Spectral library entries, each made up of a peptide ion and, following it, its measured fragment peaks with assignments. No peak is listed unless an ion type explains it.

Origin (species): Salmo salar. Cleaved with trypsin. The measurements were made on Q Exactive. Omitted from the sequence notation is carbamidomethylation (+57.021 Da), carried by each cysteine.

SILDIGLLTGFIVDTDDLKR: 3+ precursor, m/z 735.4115
171.112	66	internal IG
173.128	976	a2
183.113	83	b2-H2O
201.123	999	b2
229.118	245	internal LD
284.197	109	internal IGL
286.140	149	internal DIG
306.144	99	internal TGF
342.199	47	internal ILD
399.223	166	internal LDIG
411.223	72	b4-H2O
416.298	152	y3
419.229	64	internal LTGF
429.234	145	b4
531.325	155	y4
690.359	78	y12²⁺
747.399	343	y6
862.425	380	y7
961.494	540	y8
1074.578	348	y9
1221.645	145	y10
1278.668	371	y11
1379.716	330	y12
1492.792	107	y13
Probability: 99%

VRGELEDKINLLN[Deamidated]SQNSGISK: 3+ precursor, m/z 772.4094
234.144	287	y2
442.240	231	b4
491.281	138	y5
511.784	496	b9-H2O²⁺
520.790	363	b9²⁺
555.324	270	b5
577.811	236	b10²⁺
634.350	234	b11²⁺
684.369	451	b6
690.894	136	b12²⁺
766.405	404	prec-H2O³⁺
799.391	999	b7
820.413	557	y8
927.486	443	b8
935.440	797	y9
1040.565	138	b9
1048.524	538	y10
1161.610	143	y11
1275.643	132	y12
Probability: 95%